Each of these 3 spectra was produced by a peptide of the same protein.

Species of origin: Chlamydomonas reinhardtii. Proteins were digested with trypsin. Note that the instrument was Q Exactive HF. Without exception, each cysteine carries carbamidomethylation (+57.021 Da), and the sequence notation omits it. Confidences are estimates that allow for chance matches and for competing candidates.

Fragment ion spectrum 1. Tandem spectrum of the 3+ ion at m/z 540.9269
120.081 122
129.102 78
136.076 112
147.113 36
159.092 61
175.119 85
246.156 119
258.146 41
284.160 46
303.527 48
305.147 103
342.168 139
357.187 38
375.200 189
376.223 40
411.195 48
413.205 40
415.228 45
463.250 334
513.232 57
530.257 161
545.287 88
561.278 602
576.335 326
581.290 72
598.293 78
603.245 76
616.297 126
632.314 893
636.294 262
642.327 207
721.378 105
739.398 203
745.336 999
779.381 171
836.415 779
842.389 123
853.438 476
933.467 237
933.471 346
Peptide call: DGSIKDEPFAWEAR - very strong
Fragment assignments: 745.34 is b(7), 632.31 is y(5), 561.28 is y(4), 375.20 is y(3), 779.38 is y(6), 616.30 is b(6), 842.39 is b(8), 120.08 is immonium F, 246.16 is y(2), 175.12 is y(1), 159.09 is immonium W, 258.15 is internal GSI, 357.19 is y(3)-H2O

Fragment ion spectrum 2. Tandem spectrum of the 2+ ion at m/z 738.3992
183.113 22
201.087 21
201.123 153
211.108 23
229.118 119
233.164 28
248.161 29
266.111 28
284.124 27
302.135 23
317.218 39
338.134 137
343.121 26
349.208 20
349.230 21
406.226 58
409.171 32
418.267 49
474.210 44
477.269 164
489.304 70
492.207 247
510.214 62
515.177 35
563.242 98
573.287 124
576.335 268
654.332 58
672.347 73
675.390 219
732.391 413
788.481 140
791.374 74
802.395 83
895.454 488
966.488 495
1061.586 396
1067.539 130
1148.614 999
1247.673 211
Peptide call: EVVSGDTLVVAGTTK - very strong
Fragment assignments: 1148.61 is y(12), 1061.59 is y(11), 576.34 is y(6), 675.39 is y(7), 1247.67 is y(13), 477.27 is y(5), 201.12 is a(2), 788.48 is y(8), 229.12 is b(2), 406.23 is y(4), 248.16 is y(2), 211.11 is b(2)-H2O, 349.21 is y(3)

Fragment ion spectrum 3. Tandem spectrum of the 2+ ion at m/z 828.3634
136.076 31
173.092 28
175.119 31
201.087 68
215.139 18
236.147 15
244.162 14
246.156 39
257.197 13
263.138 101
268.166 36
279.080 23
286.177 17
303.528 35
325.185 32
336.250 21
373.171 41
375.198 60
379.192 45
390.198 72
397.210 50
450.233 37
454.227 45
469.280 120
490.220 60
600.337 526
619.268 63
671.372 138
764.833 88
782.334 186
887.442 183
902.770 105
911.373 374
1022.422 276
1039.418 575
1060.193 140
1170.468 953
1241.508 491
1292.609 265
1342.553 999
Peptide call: EAITAMQEYEDEAR - very strong
Fragment assignments: 1342.55 is y(11), 1170.47 is y(9), 1241.51 is y(10), 911.37 is y(7), 782.33 is y(6), 201.09 is b(2), 619.27 is y(5), 375.20 is y(3), 490.22 is y(4), 397.21 is b(4)-H2O, 246.16 is y(2), 175.12 is y(1), 136.08 is immonium Y, 173.09 is a(2), 215.14 is internal IT, 286.18 is a(3)

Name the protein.
Uncharacterized protein (CHLRE_11g477850v5, A0A2K3D8G2).

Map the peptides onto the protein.
EVVSGDTLVVAGTTK (12-26), DGSIKDEPFAWEAR (50-63), EAITAMQEYEDEAR (1008-1021).

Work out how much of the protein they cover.
Sequence coverage: 43/1060 residues, 4%.